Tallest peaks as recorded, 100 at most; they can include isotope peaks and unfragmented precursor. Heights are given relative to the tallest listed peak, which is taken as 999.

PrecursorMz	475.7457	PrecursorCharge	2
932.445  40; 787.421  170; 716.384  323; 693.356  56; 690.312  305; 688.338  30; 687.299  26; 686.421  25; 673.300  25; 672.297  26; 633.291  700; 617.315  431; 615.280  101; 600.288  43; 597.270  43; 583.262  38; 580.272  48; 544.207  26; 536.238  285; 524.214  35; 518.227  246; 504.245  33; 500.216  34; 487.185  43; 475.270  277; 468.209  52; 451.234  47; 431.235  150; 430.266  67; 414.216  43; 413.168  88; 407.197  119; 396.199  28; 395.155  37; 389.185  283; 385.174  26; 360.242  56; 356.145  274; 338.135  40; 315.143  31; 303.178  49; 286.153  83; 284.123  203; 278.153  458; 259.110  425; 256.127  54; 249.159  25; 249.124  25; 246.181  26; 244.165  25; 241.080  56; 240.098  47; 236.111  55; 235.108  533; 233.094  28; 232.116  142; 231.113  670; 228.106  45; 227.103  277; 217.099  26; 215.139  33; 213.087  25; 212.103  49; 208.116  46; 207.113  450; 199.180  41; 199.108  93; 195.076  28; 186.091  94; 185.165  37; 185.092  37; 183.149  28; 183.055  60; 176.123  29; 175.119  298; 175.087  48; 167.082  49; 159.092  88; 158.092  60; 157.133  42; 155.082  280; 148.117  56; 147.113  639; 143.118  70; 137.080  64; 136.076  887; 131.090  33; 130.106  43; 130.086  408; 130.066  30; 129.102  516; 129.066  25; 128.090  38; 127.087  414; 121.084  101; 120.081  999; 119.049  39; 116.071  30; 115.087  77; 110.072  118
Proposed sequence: YAVWQQR
Confidence in the match: very strong, 99%
Molecular formula: C44H63N13O11
Calculated mass: 949.4770 Da
Precursor error: -0.2 ppm
Matched intensity: 26%
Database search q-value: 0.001
Observed mass: 949.477 Da
Identified fragments: 136.08: Imm-Y; 137.08: Imm-Y iso1; 158.09: y1-NH3+; 159.09: Imm-W; 175.12: y1+; 176.12: y1+ iso1; 207.11: a2+; 208.12: a2+ iso1; 217.10: b2-H2O+; 235.11: b2+; 236.11: b2+ iso1; 286.15: y2-NH3+; 303.18: y2+; 414.22: int VWQ; 431.24: y3+; 600.29: y4-NH3+; 617.32: y4+; 716.38: y5+; 787.42: y6+

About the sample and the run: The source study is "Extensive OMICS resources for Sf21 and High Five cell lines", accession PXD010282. Species in the dataset: Spodoptera frugiperda and Trichoplusia ni. Sample details: strain: Sf21; material: cells; extract: tryptic peptides, high pH reversed-phase prefractionated; method: MaxQuant Andromeda peak list, HCD FTMS. Peptides were produced with trypsin as the protease. Note that fragments of known charge are reported as if singly charged.